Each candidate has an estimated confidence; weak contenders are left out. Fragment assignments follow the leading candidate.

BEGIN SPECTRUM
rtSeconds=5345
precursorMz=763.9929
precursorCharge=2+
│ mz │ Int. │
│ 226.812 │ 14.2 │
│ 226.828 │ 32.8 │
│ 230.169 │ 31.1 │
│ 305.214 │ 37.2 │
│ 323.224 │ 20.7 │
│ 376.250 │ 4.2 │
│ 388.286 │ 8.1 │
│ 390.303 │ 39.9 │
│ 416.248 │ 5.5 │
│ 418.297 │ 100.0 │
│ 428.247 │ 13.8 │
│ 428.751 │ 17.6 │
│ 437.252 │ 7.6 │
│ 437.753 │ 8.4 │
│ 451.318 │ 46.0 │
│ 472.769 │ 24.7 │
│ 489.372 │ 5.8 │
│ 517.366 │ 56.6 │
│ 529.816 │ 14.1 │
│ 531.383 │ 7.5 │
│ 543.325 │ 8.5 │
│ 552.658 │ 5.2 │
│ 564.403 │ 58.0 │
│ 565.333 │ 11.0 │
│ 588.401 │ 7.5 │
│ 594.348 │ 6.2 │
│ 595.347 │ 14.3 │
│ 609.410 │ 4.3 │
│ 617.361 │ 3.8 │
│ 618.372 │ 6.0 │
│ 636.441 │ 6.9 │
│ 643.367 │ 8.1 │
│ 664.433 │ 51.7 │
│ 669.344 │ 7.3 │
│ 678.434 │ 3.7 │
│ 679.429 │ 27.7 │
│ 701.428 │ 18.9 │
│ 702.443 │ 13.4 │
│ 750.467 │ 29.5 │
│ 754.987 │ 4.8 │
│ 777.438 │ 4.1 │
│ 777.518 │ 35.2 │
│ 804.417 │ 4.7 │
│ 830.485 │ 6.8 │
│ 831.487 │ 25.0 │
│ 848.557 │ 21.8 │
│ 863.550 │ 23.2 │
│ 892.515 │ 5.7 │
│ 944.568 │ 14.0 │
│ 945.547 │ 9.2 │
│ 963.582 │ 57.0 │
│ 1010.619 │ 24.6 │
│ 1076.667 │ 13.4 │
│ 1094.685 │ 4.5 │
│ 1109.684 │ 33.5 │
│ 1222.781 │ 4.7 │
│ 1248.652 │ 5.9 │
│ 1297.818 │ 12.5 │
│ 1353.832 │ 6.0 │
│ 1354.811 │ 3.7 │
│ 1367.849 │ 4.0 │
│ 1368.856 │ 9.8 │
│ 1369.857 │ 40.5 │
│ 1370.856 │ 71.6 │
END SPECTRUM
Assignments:
* 305.214 = intact tag
* 390.303 = a1
* 418.297 = b1
* 451.318 = y1
* 489.372 = a2
* 517.366 = b2
* 564.403 = y2
* 636.441 = a3
* 664.433 = b3
* 679.429 = y3
* 750.467 = y4
* 754.987 = p-H2O²⁺
* 777.518 = b4
* 848.557 = b5
* 863.550 = y5
* 963.582 = b6
* 1010.619 = y6
* 1076.667 = b7
* 1109.684 = y7
Best hit: [TMTpro]-IVFLADLK[TMTpro]
Confidence: confident, 99%
Next best: none found
Chemical formula: C61[13C]14H125N11[15N]4O17; Calculated mass: 1525.9729 Da; Intensity explained: 55%; Bond coverage: 7 of 7; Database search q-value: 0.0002; Source protein: Adventurous gliding motility protein U (Bd2374, Q6MKL4); Residues: 760-767; Organism: Bdellovibrio bacteriovorus; Measured neutral mass: 1525.971 Da

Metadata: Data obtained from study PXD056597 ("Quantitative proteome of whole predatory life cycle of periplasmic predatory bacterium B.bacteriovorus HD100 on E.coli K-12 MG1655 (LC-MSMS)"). The sample derives from Bdellovibrio bacteriovorus HD100. Recorded for this sample: strain: HD100 and K-12 MG1655; material: cell pellet; genotype: wild type; medium: Ca/HEPES buffer. The sample was digested using trypsin. Instrument | Orbitrap Fusion Lumos.